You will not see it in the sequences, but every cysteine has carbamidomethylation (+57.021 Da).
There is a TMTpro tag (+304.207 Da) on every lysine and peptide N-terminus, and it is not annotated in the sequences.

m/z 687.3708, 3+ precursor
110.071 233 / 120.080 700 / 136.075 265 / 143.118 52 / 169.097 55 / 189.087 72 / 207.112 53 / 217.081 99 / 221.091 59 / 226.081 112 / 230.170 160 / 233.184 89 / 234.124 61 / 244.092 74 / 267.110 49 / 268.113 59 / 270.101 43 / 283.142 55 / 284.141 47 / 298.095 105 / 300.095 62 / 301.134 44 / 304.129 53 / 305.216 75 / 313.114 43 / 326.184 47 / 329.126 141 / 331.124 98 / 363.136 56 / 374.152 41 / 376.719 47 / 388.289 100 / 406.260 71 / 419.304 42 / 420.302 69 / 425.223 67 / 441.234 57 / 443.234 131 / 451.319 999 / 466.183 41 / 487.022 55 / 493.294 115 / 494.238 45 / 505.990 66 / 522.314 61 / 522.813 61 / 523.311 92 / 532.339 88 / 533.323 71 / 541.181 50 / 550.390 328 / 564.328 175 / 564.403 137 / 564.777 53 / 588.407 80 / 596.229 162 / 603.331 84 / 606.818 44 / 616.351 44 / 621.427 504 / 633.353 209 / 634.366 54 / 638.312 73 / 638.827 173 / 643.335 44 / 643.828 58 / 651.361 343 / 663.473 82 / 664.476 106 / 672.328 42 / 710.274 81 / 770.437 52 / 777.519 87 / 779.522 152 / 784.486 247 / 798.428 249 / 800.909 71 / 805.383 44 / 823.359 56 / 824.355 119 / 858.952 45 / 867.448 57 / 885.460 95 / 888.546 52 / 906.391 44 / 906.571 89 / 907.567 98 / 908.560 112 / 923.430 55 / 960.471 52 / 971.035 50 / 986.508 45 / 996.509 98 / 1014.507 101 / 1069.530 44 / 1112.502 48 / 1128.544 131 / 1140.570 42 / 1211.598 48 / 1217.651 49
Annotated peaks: 451.319 = y1+ | 564.403 = y2+ | 621.427 = y3+ | 784.486 = y4+ | 406.260 = b1+ | 493.294 = b2+ | 564.328 = b3+ | 651.361 = b4+ | 798.428 = b5+ | 885.460 = b6+ | 1014.507 = b7+ | 1128.544 = b8+ | 633.353 = b4-H2O+ | 867.448 = b6-H2O+ | 770.437 = a5+ | 986.508 = a7+ | 189.087 = int(SE-CO) | 217.081 = int(SE) | 221.091 = int(YG) | 226.081 = int(EN-H2O) | 244.092 = int(EN) | 313.114 = int(SEN-H2O) | 331.124 = int(SEN) | 120.080 = immonium F | 136.075 = immonium Y | 305.216 = intact tag
First choice: TSASFSENFYGLK picked at isotope +1 - 0.90
Mods: only the fixed ones; Chemical formula: C82[13C]14H145N17[15N]4O28; Calculated monoisotopic mass: 2058.0919 Da; Explained intensity: 48%; Backbone bonds with an ion: 12 of 12

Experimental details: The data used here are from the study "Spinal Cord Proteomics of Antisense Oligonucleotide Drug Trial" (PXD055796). The sample analysed here came from Homo sapiens. Protease used: trypsin. Which instrument and fragmentation? Orbitrap Astral and HCD.